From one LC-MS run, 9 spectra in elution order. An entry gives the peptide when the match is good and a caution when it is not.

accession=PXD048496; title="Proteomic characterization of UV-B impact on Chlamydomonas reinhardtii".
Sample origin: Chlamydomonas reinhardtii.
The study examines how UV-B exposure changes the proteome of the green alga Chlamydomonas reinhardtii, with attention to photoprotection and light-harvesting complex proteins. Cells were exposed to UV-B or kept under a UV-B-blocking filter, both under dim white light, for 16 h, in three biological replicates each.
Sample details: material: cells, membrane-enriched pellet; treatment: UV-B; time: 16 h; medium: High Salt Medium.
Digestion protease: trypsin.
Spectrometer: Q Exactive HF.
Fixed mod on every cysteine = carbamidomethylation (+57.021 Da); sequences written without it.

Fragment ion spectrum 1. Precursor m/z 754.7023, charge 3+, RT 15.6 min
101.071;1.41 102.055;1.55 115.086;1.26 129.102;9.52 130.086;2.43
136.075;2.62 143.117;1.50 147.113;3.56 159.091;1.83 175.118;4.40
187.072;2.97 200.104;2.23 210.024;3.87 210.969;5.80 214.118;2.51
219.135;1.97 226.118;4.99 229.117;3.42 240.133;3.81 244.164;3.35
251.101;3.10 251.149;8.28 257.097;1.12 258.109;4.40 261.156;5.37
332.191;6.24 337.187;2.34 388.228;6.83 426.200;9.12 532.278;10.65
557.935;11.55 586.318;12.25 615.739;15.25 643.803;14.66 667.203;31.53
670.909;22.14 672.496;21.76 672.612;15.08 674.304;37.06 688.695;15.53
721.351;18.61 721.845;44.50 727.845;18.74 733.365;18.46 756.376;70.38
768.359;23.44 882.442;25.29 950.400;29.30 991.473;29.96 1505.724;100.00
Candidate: HLPAFDSPQQQQQPQEAAGGK
Match confidence: 90%
Formula: C97H148N30O33
Intensity explained: 26%
Protein: Uncharacterized protein (CHLRE_10g419050v5, A0A2K3D909)
Protein positions: 229-249
Matched peaks: Q immonium (101.071) | E immonium (102.055) | y1-H2O (129.102) | y1-NH3 (130.086) | y1 (147.113) | internal AAG (200.104) | b2 (251.149) | y3 (261.156) | y4 (332.191) | internal PQEA (426.200) | y6 (532.278) | b7 (768.359) | b13 (1505.724)

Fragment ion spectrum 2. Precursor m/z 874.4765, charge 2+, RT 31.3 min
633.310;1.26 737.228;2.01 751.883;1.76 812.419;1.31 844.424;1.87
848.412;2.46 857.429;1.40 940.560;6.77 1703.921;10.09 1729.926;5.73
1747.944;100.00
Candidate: TYATNTRPLQLLNSR
Match confidence: 60%
Matched peaks: y8 (940.560) | precursor (1747.944)

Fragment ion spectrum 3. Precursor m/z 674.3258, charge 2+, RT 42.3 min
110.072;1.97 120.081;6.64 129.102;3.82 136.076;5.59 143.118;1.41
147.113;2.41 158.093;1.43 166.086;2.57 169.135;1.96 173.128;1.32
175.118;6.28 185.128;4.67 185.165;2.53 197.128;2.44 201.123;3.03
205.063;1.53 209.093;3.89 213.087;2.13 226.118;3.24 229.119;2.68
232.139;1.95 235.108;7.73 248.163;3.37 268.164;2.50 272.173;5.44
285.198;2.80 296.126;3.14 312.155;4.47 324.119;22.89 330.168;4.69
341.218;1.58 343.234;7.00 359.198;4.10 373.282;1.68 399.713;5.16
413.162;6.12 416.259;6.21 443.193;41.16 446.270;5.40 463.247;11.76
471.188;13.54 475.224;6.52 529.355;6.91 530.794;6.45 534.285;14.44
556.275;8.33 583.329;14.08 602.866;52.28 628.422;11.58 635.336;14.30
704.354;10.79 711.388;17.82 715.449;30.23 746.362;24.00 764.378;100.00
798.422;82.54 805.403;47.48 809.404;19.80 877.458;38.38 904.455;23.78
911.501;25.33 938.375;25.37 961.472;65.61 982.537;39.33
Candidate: [-17.0265]-QPDFIETASQTK
Match confidence: 99%
Formula: C59H90N14O22
Intensity explained: 34%
Protein: DNA-directed RNA polymerase subunit (rpoC1, A0A218N8D6)
Protein positions: 1194-1205
Matched peaks: F immonium (120.081) | y1-H2O (129.102) | y1 (147.113) | b2 (209.093) | y2 (248.163) | a3 (296.126) | b3 (324.119) | y3-NH3 (359.198) | a4 (443.193) | y4 (463.247) | b4 (471.188) | y5 (534.285) | y6 (635.336) | y7-H2O (746.362) | y7 (764.378) | y8 (877.458)

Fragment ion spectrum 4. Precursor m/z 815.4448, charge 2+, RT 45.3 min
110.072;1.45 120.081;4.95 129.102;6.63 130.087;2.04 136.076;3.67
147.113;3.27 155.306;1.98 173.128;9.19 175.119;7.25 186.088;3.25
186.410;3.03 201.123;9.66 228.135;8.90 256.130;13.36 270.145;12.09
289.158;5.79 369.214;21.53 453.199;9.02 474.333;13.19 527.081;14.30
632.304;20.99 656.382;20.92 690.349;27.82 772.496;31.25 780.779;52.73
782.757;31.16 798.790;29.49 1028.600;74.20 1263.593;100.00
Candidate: SLSANEANAVQATLLK
Match confidence: 90%
Formula: C69H120N20O25
Intensity explained: 30%
Protein: Protein kinase domain-containing protein (CHLRE_06g310100v5, A0A2K3DRM4)
Protein positions: 89-104
Matched peaks: y1-H2O (129.102) | y1-NH3 (130.087) | y1 (147.113) | a2 (173.128) | b2 (201.123) | b3-H2O (270.145) | y4 (474.333) | y7 (772.496) | y10 (1028.600)

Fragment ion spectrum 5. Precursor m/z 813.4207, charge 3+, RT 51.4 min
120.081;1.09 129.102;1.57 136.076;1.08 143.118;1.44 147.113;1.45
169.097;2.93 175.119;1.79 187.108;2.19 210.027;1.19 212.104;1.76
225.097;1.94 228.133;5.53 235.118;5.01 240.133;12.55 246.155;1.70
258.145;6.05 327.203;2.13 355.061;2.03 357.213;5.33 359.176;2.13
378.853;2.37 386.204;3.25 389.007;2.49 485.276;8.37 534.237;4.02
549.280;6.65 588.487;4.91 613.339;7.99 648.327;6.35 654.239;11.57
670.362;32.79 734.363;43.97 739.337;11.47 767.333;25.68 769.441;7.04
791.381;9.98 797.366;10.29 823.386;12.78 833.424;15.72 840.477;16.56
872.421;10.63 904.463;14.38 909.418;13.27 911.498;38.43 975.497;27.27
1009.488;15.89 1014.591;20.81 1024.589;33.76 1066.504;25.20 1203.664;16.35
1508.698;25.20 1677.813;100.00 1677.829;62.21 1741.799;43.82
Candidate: VSAVQVIPHCCVLAAVGQGM[+15.9949]VAR
Match confidence: 99%
Formula: C103H176N32O30S3
Intensity explained: 48%
Protein: ACT domain-containing protein (CHLRE_18g749447v5, A0A2K3CNJ5)
Protein positions: 487-509
Matched peaks: b2-H2O (169.097) | y1 (175.119) | b2 (187.108) | internal AVG (228.133) | b3-H2O (240.133) | y2 (246.155) | b3 (258.145) | internal VQV (327.203) | b4 (357.213) | y7-NH3++ (359.176) | internal SAVQ (386.204) | b5 (485.276) | y5 (549.280) | y6-CH4SO (613.339) | y7-CH4SO (670.362) | y7 (734.363) | internal PHCCVL (767.333) | y8 (833.424) | y9 (904.463) | y10-CH4SO (911.498) | y10 (975.497) | y11-CH4SO (1024.589) | y16-CH4SO (1677.829)

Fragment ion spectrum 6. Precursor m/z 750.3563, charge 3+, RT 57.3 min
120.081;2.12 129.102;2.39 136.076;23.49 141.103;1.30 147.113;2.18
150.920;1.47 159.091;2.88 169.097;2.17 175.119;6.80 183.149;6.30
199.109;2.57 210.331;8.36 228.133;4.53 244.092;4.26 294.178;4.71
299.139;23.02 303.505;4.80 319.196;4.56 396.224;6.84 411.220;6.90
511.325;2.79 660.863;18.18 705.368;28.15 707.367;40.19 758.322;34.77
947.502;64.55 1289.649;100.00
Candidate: YYGGNEYIDQVELLCEKR
Match confidence: 60%
Matched peaks: Y immonium (136.076) | y1 (175.119) | internal QV (228.133) | internal NE (244.092) | a2 (299.139) | y5 (705.368) | y7 (947.502) | y10 (1289.649)

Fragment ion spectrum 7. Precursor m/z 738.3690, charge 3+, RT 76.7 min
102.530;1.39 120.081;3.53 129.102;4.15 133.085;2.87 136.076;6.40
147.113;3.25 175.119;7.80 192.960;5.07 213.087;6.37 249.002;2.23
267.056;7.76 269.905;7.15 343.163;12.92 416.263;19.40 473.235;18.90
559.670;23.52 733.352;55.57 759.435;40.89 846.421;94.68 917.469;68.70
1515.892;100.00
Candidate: VDQVNALEPAMQALSDDQLR
Match confidence: 90%
Formula: C92H153N27O34S
Intensity explained: 53%
Protein: Protein translocase subunit SecA (CHLRE_12g517900v5, A0A2K3D3X9)
Protein positions: 90-109
Matched peaks: y1 (175.119) | b3 (343.163) | y3 (416.263) | y6 (733.352) | y7 (846.421) | y8 (917.469)

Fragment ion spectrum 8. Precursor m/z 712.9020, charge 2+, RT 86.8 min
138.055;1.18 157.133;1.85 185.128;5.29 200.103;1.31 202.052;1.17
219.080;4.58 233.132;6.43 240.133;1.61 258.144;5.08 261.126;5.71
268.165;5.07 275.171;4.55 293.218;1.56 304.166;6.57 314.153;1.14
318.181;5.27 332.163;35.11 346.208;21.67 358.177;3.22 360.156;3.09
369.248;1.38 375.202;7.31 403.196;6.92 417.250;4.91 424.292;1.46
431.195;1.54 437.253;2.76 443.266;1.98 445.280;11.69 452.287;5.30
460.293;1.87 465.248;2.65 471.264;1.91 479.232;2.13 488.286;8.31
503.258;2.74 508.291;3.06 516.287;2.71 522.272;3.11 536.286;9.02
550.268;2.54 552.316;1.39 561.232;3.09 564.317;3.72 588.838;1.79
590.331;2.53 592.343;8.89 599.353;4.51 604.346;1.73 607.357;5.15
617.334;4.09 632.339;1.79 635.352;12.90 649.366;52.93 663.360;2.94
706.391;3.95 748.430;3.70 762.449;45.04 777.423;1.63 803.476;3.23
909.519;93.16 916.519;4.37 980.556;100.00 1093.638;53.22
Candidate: LAM[+15.9949]LAFLGFVAQK
Match confidence: 99%
Formula: C68H109N15O16S
Intensity explained: 82%
Protein: Chlorophyll a-b binding protein, chloroplastic (LhcI-4, Q75VY7)
Protein positions: 198-210
Matched peaks: a2 (157.133) | b2 (185.128) | internal AQ (200.103) | internal AM[+15.9949] (219.080) | internal M[+15.9949]L-CO (233.132) | y2-NH3 (258.144) | internal M[+15.9949]L (261.126) | b3-CH4SO (268.165) | y2 (275.171) | a3 (304.166) | b3-H2O (314.153) | internal FLG (318.181) | b3 (332.163) | y3 (346.208) | internal GFVA (375.202) | internal LGFV (417.250) | y4 (445.280) | b5-CH4SO (452.287) | internal FLGF (465.248) | internal M[+15.9949]LAF (479.232) | b5 (516.287) | y5 (592.343) | b6-CH4SO (599.353) | y6-NH3 (632.339) | y6 (649.366) | b6 (663.360) | y7 (762.449) | y8 (909.519) | y9 (980.556) | y10 (1093.638)

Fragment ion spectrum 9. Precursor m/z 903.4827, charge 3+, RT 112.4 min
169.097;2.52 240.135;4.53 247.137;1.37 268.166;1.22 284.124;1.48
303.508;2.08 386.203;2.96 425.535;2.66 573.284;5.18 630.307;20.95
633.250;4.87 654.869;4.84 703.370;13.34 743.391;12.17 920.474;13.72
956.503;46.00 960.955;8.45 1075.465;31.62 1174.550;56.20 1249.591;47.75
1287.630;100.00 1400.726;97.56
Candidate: [-17.0265]-QDILLHPCDVLIPAAIGGVIGPEEAK
Match confidence: 90%
Formula: C122H198N30O37S
Intensity explained: 76%
Protein: Glutamate dehydrogenase (CHLRE_05g232150v5, A0A2K3DS23)
Protein positions: 313-338
Matched peaks: internal PA (169.097) | internal PAA (240.135) | internal IGP (268.166) | internal GPE (284.124) | y5 (573.284) | y6 (630.307) | y14++ (654.869) | b6 (703.370) | y7 (743.391) | y10 (956.503) | b10 (1174.550) | b11 (1287.630) | b12 (1400.726)